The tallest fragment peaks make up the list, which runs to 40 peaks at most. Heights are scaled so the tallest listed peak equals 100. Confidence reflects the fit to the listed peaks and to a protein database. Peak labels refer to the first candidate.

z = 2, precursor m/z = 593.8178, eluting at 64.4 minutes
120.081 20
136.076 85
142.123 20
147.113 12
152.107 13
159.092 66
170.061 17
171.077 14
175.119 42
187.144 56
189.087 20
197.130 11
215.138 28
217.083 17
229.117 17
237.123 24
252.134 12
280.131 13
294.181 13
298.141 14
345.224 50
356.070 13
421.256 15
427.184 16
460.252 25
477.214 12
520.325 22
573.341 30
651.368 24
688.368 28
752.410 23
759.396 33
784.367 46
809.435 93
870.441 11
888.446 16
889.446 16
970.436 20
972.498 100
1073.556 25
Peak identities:
* 175.119 = y1 +R
* 421.256 = y3 +FV
* 520.325 = y4 +V
* 651.368 = y5 +M
* 752.410 = y6 +T
* 809.435 = y7 +G
* 972.498 = y8 +Y
* 1073.556 = y9 +T
* 215.138 = b2 +LT
* 197.130 = b2-H2O
* 187.144 = a2
* 120.081 = imm F
* 136.076 = imm Y
Interpretation: LTYGTMVFVR, very strong
Formula: C55H87N13O14S
Calculated mass: 1185.6216 Da
Share of listed intensity explained: 48%
Bond coverage: 8 of 9
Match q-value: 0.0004
Protein match: Peroxisomal acyl-coenzyme A oxidase 1 (ACOX1, Q15067)
Residues: 273-282
Order not shown by the fragments: F8-V9

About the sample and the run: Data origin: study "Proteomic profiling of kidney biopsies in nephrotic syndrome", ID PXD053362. The sample material stems from Homo sapiens. Sample conditions: material: laser-microdissected kidney biopsy tissue (FFPE); clinical group: idiopathic nephrotic syndrome. The digesting enzyme was trypsin. These are HCD spectra acquired on Orbitrap Exploris 480.